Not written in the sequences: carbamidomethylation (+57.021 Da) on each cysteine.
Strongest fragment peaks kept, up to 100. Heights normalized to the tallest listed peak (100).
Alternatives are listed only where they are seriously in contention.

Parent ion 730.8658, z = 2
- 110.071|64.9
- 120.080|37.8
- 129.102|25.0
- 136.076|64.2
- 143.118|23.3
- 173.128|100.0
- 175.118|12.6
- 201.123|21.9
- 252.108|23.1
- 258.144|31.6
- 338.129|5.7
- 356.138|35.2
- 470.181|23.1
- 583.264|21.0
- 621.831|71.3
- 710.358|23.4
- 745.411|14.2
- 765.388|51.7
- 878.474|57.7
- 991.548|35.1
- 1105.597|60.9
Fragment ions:
m/z 110.071: imm H
m/z 120.080: imm F
m/z 173.128: internal-LS-28
m/z 175.118: y1
m/z 201.123: internal-LS
m/z 252.108: internal-HN
m/z 338.129: b3-18
m/z 356.138: b3
m/z 470.181: b4
m/z 583.264: b5
m/z 621.831: y10(2+)
m/z 765.388: y6
m/z 878.474: y7
m/z 991.548: y8
m/z 1105.597: y9
Call: SMHNLLSEVFQR
Certainty: high, 99%
Modifications: none
Chemical formula: C63H101N19O19S
Theoretical neutral mass: 1459.7242 Da
Mass error: -4.9 ppm
Neutral mass: 1459.717 Da
Residues the ladder does not order: S1-M2, S7-Q11

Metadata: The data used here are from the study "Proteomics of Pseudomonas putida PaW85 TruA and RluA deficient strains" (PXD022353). Sample organism: Pseudomonas putida KT2440. Digestion enzyme: trypsin. Recorded on LTQ Orbitrap XL.